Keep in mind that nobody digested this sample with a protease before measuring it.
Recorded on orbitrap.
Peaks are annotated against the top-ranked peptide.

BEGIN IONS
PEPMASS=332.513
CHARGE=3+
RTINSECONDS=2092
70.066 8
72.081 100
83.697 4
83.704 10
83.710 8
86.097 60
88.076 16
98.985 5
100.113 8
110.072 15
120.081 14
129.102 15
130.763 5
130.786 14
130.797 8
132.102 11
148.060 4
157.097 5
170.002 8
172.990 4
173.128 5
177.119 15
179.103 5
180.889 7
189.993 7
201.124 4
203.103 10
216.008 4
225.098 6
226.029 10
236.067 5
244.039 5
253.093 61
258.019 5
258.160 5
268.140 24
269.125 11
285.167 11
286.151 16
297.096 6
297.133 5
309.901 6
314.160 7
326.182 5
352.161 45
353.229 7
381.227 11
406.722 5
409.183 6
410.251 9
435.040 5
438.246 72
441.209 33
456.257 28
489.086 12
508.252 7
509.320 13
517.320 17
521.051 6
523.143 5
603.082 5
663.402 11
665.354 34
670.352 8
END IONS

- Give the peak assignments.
  m/z 72.081: immonium V
m/z 438.246: b4-H2O
m/z 253.093: int. DH
m/z 86.097: immonium L/I
m/z 352.161: int. VDH
m/z 441.209: y4
m/z 456.257: b4
m/z 268.140: b2-H2O
m/z 286.151: b2
m/z 129.102: int. GV-CO
m/z 110.072: immonium H
m/z 269.125: b2-NH3
m/z 381.227: b3-H2O
m/z 670.352: b6
m/z 225.098: int. DH-CO
m/z 409.183: int. GVDH
m/z 326.182: y3
m/z 157.097: int. GV

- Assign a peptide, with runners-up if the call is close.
  ERIGVDHVA, near certain, 99%

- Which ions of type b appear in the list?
  b2, b4 and b6.

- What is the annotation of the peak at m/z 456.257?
  It is b4 at m/z 456.257: the first 4 residues (ERIG), charge 1+.

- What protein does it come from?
  COP9 signalosome complex subunit 6 (COPS6, Q7L5N1), residues 196 to 204.